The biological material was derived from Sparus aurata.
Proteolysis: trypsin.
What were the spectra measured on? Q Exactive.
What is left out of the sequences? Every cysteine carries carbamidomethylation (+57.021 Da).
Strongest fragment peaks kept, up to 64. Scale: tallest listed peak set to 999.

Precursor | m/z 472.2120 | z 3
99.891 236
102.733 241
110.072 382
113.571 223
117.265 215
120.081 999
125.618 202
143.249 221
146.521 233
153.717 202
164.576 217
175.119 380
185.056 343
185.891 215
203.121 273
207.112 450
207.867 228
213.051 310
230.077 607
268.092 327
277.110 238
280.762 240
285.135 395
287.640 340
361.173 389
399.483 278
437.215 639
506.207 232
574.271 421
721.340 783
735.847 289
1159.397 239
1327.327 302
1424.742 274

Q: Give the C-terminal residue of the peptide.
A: Arginine (R)

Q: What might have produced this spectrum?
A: DNMVSFFHFDR
Certainty: 99%
Other candidates: n/a

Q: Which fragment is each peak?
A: 110.072 is H immonium, 120.081 is F immonium, 175.119 is y1, 213.051 is b2-17, 230.077 is b2, 285.135 is int FH, 287.640 is y4^2, 361.173 is y5^2, 437.215 is y3, 574.271 is y4, 721.340 is y5

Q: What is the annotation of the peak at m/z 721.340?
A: Peak at m/z 721.340, assigned y5: the last 5 residues (FHFDR), charge 1+.

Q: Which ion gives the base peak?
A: The peak at m/z 120.081 comes from F immonium, that is, the immonium ion of phenylalanine.

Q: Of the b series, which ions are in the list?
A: b2.